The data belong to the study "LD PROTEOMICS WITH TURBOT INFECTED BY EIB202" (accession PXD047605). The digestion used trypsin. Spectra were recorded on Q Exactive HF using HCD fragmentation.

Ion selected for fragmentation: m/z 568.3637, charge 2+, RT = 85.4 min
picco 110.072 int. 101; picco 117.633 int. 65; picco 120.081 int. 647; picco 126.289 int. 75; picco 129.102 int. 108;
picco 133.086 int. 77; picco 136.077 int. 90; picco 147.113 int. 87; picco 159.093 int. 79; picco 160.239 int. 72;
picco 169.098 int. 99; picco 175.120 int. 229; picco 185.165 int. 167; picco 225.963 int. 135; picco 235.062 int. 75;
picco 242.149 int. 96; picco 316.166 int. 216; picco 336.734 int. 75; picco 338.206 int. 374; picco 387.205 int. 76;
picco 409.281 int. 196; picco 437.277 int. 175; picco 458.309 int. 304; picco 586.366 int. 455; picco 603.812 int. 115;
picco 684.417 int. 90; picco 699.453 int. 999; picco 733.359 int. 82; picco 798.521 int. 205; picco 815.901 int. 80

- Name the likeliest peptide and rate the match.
  1) (-17.03)-QILVLQGLIR (confidence 99%)

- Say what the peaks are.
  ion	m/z
y(1)	175.120
internal LQ	242.149
b(3)	338.206
a(4)	409.281
b(4)	437.277
y(4)	458.309
y(5)	586.366
y(6)	699.453
y(7)	798.521

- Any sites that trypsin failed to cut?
  No missed sites.

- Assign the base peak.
  That peak, m/z 699.453, is y(6): the last 6 residues (LQGLIR), charge 1+.

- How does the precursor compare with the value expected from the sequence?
  Calculated m/z: 568.3635; error: +0.3 ppm.